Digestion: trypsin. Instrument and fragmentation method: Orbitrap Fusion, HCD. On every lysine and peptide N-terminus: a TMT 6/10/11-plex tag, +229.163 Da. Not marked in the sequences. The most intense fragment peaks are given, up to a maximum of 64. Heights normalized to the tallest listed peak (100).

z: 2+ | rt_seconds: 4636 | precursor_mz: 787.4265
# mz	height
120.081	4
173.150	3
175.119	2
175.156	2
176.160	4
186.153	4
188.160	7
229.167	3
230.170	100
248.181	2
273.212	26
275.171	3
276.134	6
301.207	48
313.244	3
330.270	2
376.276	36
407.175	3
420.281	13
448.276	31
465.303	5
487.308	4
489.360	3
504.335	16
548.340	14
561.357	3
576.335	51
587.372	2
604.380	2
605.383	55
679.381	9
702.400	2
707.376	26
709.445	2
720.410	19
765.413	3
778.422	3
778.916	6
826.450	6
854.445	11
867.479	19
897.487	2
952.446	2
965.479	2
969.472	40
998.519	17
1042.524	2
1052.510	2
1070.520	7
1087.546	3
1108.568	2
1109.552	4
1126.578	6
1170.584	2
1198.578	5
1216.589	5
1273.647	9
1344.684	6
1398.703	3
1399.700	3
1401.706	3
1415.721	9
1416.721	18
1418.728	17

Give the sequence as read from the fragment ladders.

With a charge of 2+, the precursor at m/z 787.4265 amounts to 1572.838 Da as a neutral molecule.

Start at 19.018 (water plus a proton) and follow the y series from the C-terminus:
y1 376.276: +357.258 = K(+229.16)
y2 504.335: +128.059 = Q
y3 605.383: +101.048 = T
y4 720.410: +115.027 = D
y5 867.479: +147.069 = F
y6 998.519: +131.040 = M
y7 1126.578: +128.059 = Q
y8 1273.647: +147.069 = F
MH+ - last y ion: 300.20 = A with the terminal +229.16

b ladder from the N-terminus, baseline proton = 1.007:
b1 301.207: +300.200 = A with the terminal +229.16
b2 448.276: +147.069 = F
b3 576.335: +128.059 = Q
b4 707.376: +131.041 = M
b5 854.445: +147.069 = F
b6 969.472: +115.027 = D
b7 1070.520: +101.048 = T
b8 1198.578: +128.058 = Q
Delta (MH+ - H2O - last b): 357.26 = K(+229.16)

It matches AFQMFDTQK, which is 1572.838 Da by calculation.

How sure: high, 99%
Fragment assignments: 120.081 immonium F, 230.170 cleaved tag, 273.212 a1, 276.134 internal FQ, 301.207 b1, 376.276 y1, 407.175 internal FQM, 420.281 a2, 448.276 b2, 487.308 y2-NH3, 504.335 y2, 548.340 a3, 576.335 b3, 587.372 y3-H2O, 605.383 y3, 679.381 a4, 702.400 y4-H2O, 707.376 b4, 720.410 y4, 778.422 parent-H2O++, 778.916 parent-NH3++, 826.450 a5, 854.445 b5, 867.479 y5, 952.446 b6-NH3, 969.472 b6, 998.519 y6, 1042.524 a7, 1052.510 b7-H2O, 1070.520 b7, 1108.568 y7-H2O, 1109.552 y7-NH3, 1126.578 y7, 1170.584 a8, 1198.578 b8, 1273.647 y8